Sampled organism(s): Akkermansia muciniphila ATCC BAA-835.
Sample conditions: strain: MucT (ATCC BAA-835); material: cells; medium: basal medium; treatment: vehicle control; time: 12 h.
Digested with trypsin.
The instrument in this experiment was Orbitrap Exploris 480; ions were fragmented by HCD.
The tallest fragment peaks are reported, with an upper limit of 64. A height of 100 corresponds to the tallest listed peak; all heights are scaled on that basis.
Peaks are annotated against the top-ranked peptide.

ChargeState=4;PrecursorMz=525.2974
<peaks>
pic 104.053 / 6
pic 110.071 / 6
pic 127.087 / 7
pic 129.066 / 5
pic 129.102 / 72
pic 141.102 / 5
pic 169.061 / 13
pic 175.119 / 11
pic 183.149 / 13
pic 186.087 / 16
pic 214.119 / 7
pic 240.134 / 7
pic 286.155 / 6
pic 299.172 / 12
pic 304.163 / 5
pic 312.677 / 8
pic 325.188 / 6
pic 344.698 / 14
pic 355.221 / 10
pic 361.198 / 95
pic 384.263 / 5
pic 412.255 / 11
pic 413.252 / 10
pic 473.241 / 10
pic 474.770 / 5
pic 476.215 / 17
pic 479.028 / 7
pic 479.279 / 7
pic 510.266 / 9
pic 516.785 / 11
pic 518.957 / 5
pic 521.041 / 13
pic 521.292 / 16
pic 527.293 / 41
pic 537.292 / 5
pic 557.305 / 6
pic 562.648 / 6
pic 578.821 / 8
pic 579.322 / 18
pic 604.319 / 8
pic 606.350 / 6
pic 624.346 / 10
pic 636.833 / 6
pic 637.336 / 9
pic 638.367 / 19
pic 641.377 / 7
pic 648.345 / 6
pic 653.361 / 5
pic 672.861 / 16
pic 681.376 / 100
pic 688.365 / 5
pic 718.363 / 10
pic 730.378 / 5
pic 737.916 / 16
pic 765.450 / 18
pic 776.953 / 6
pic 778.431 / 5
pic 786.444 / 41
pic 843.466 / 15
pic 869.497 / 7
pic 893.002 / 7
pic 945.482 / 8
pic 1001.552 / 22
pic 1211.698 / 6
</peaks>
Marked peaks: y1 = 175.119, y2 = 361.198, y4 = 604.319, y5 = 718.363, y8 = 1001.552, y11(2+) = 681.376, y12(2+) = 737.916, y13(2+) = 786.444, y14(2+) = 843.466, y14(3+) = 562.648, y15(2+) = 893.002, y16(3+) = 638.367, y16(4+) = 479.028, b2 = 186.087, b4 = 413.252, b5 = 527.293, b6 = 624.346, b6(2+) = 312.677, b12(2+) = 641.377, b16(2+) = 869.497, y11-NH3(2+) = 672.861, b2-NH3 = 169.061, b5-NH3 = 510.266, b6-NH3(2+) = 304.163, parent-NH3(4+) = 521.041, int(VN) = 214.119, int(NPI) = 325.188, y16(4+) isotope = 479.279, parent-NH3(4+) isotope = 521.292
ID: GQKVNPIGFRLAVNKDWR (confident, 99%)
Elemental formula: C95H152N30O24; Precursor error: +0.4 ppm; Cleavages seen: 12 of 17; Protein match: Small ribosomal subunit protein uS3 (rpsC, B2UMT3); Species: Akkermansia muciniphila; Neutral mass: 2097.160 Da; Residues the ladder does not order: G1-Q2, G8-R10, L11-A12, K15-D16